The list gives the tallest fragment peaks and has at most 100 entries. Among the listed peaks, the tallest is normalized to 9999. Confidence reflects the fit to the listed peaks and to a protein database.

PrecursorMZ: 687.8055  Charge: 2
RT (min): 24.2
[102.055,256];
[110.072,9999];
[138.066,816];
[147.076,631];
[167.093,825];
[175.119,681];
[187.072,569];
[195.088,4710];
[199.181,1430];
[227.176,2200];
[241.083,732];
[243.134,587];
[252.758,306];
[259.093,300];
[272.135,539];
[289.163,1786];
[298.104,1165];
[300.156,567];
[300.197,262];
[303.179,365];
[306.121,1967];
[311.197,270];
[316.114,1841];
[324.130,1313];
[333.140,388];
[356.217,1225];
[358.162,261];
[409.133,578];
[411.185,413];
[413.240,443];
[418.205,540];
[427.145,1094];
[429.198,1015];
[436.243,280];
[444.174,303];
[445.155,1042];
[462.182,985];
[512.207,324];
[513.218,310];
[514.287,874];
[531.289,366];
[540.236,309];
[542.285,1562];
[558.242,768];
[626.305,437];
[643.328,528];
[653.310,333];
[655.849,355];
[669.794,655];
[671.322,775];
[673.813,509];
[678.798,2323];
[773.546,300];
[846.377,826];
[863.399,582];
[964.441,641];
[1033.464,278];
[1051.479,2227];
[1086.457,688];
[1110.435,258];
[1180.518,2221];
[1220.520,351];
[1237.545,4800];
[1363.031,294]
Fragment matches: 102.055 imm E | 110.072 imm H | 167.093 a2+ | 175.119 y1+ | 187.072 internal GE | 195.088 b2+ | 243.134 internal LE | 272.135 y2-NH3+ | 289.163 y2+ | 306.121 b3-H2O+ | 324.130 b3+ | 418.205 y3+ | 512.207 b5+ | 531.289 y4+ | 678.798 p-H2O++ | 846.377 y6-NH3+ | 863.399 y6+ | 964.441 y7+ | 1033.464 y8-H2O+ | 1051.479 y8+ | 1086.457 b9+ | 1180.518 y9+ | 1220.520 y10-NH3+ | 1237.545 y10+
Sequence: HGESTW(diox)NLENR, probability 90%
PTMs: dioxidation on W6
Molecular formula: C56H83N19O22
Error: +0.3 ppm
Intensity explained: 59%
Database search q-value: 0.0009
Measured neutral mass: 1373.596 Da
Stretches of unproven order: W6-N7

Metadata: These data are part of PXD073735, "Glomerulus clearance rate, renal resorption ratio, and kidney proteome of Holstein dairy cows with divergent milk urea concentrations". The sample was obtained from Bos taurus. The study asks why Holstein dairy cows with high milk urea concentrations have lower renal clearance of urea, uric acid and creatinine. It compares renal clearance and the kidney cortex and medulla proteome of 9 high-milk-urea cows with 9 low-milk-urea cows kept on the same diet. Recorded for this sample: strain: German Holstein; material: kidney cortex and medulla; medium: total mixed ration, 15% crude protein. The proteins underwent trypsin digestion. Instrument | Q Exactive HF.